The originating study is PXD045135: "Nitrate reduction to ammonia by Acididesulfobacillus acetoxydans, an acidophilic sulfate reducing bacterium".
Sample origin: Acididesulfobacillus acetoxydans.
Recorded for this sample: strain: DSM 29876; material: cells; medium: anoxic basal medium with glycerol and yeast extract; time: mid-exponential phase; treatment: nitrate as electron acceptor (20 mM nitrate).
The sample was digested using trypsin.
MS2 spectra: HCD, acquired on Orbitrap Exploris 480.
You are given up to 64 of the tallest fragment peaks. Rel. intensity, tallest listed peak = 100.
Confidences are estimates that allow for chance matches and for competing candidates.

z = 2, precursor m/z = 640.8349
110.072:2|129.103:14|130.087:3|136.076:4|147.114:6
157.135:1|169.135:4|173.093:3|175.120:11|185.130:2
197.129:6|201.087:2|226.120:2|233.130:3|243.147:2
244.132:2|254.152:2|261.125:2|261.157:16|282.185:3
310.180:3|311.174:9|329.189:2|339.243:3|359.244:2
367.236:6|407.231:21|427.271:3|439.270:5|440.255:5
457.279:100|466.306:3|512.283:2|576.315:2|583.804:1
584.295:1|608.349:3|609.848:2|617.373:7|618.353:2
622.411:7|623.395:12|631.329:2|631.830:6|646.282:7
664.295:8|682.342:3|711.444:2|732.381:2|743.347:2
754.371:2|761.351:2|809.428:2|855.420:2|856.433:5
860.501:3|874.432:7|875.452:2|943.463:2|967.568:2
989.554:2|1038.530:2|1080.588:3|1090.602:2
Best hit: EAGYKDPIPYK 0.99
Mods: none
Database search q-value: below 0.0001
Taxon: Acididesulfobacillus acetoxydans
Measured neutral mass: 1279.655 Da
Matched peaks: y1-H2O+ at 129.103, y1-NH3+ at 130.087, Imm-Y at 136.076, y1+ at 147.114, a2+ at 173.093, b2+ at 201.087, y2+ at 310.180, y3+ at 407.231, y8++ at 512.283, y10++ at 576.315, y5+ at 617.373, precursor-H2O++ at 631.830, b6-H2O+ at 646.282, b6+ at 664.295, y6+ at 732.381, b7-H2O+ at 743.347, b7+ at 761.351, b8-H2O+ at 856.433, y7+ at 860.501, b8+ at 874.432, y9+ at 1080.588